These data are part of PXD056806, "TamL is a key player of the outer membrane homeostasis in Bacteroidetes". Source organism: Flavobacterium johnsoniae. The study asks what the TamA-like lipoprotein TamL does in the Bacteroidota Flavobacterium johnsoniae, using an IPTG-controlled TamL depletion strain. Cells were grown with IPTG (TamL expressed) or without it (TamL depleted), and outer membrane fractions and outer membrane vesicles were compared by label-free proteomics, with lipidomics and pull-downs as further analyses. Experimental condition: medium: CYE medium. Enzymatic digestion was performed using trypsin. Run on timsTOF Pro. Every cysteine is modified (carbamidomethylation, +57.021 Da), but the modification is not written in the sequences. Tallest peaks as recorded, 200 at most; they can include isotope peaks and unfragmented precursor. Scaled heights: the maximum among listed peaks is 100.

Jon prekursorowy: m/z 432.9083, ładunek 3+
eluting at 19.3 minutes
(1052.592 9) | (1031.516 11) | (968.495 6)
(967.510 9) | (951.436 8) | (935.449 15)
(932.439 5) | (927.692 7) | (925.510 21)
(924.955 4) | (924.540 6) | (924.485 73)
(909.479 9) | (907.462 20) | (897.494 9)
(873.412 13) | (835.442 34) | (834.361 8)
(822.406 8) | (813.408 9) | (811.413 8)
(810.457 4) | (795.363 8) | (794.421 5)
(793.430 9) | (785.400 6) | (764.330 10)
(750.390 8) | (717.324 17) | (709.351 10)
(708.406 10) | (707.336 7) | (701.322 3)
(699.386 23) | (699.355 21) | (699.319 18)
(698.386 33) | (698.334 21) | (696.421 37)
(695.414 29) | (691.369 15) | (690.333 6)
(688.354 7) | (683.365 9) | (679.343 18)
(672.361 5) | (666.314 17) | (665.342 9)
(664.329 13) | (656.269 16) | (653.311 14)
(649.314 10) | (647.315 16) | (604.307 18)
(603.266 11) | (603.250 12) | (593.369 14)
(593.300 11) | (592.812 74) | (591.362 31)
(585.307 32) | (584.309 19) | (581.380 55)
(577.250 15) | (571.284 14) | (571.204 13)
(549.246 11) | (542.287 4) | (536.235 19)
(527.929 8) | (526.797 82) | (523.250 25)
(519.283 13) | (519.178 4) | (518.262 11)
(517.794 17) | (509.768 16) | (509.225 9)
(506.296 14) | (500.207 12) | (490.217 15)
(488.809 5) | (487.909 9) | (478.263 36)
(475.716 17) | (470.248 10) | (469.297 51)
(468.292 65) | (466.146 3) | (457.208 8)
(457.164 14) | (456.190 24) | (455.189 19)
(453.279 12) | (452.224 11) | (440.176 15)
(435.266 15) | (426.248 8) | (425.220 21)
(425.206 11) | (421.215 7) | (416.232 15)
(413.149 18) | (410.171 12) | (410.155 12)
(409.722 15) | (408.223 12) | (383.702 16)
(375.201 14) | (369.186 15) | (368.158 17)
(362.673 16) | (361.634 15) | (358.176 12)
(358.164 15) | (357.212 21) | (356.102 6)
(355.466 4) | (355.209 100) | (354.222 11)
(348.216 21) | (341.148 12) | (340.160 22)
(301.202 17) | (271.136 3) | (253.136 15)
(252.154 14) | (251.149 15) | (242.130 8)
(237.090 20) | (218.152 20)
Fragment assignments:
355.209: y3
526.797: y9++
924.485: y8
468.292: y4
581.380: y5
695.414: y6
348.216: y6++
698.334: b6-H2O
218.152: y2
907.462: y8-NH3
699.319: b6-NH3
517.794: y9-H2O++
358.176: internal KND
470.248: b4-NH3
793.430: y7-NH3
1052.592: y9
457.208: internal NDNL
811.413: b7-H2O
810.457: y7
Putative IDs:
  LMKNDNLLHAK (0.99)
PTMs: none; Calculated monoisotopic mass: 1295.7020 Da; Error: +0.8 ppm; Intensity explained: 27%; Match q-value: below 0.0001; Protein match: Outer membrane protein beta-barrel domain-containing protein (SAMN05444388_101116, A0A1M5FVW5); Position in protein: 184-194; Protein's organism: Flavobacterium johnsoniae; Neutral mass: 1295.703 Da; Residues whose order the peaks leave open: L1-M2, A10-K11